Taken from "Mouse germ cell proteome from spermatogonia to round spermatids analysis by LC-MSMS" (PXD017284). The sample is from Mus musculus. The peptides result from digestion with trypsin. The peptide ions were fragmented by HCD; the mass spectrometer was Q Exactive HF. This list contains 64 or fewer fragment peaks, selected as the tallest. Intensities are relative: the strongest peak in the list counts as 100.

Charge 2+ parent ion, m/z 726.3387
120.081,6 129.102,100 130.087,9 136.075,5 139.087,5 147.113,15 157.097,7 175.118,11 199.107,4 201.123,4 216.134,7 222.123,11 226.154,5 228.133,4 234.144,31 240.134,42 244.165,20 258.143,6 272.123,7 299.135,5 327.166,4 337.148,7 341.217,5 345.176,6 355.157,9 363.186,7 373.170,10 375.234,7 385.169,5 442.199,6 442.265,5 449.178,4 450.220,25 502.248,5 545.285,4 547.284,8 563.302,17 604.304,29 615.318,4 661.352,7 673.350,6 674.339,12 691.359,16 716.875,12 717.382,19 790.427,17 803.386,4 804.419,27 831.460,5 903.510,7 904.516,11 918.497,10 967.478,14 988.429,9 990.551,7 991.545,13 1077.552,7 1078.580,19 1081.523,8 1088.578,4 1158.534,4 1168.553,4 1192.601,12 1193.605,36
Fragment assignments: [(136.075, "imm. Y"), (175.118, "y1"), (547.284, "y5"), (604.304, "y6"), (717.382, "y7"), (804.419, "y8"), (967.478, "y9"), (1081.523, "y10"), (1168.553, "y11")]
Suggested sequence: EGPSNYSIGPTSSR (0.99)
Elemental formula: C60H94N18O24
Monoisotopic mass: 1450.6688 Da
Intensity explained: 16%
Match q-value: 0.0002
Protein: Activating transcription factor 7 interacting protein 2 (Atf7ip2, A0A2R8W6K8)
Protein positions: 63-76
Species: Mus musculus